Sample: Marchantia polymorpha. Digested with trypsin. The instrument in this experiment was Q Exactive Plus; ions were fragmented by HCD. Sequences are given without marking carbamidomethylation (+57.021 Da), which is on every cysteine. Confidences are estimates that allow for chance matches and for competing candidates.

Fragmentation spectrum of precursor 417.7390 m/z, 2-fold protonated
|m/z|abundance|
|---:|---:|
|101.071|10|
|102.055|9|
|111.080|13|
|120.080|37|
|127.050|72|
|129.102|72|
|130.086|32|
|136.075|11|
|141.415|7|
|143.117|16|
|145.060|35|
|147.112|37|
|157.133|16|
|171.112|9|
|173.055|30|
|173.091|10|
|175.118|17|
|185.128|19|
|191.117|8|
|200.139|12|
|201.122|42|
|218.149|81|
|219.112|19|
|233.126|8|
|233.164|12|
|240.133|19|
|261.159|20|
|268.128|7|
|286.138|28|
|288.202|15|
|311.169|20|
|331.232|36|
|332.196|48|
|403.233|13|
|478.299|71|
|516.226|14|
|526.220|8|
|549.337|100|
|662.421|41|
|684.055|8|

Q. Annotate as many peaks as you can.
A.
- 549.337: y_5
- 218.149: y_2
- 129.102: y_1-H2O
- 478.299: y_4
- 332.196: int. LAF
- 201.122: y_2-NH3
- 662.421: y_6
- 147.112: y_1
- 120.080: imm(F)
- 331.232: y_3
- 145.060: a_2
- 130.086: y_1-NH3
- 173.055: b_2
- 286.138: b_3
- 261.159: int. FL
- 219.112: int. AF
- 185.128: int. LA
- 157.133: int. LA-CO
- 403.233: int. AFLA
- 200.139: y_2-H2O
- 233.164: int. FL-CO
- 191.117: int. AF-CO
- 268.128: b_3-H2O

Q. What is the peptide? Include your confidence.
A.
  GDLAFLAK, 0.99

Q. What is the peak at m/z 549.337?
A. At m/z 549.337 the ion is y_5, which denotes the last 5 residues (AFLAK), charge 1+.

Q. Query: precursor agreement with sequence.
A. Error in ppm: -1.5 (calculated m/z 417.7396).

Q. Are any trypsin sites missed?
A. None were missed.

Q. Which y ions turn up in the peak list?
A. y1, y2, y3, y4, y5 and y6.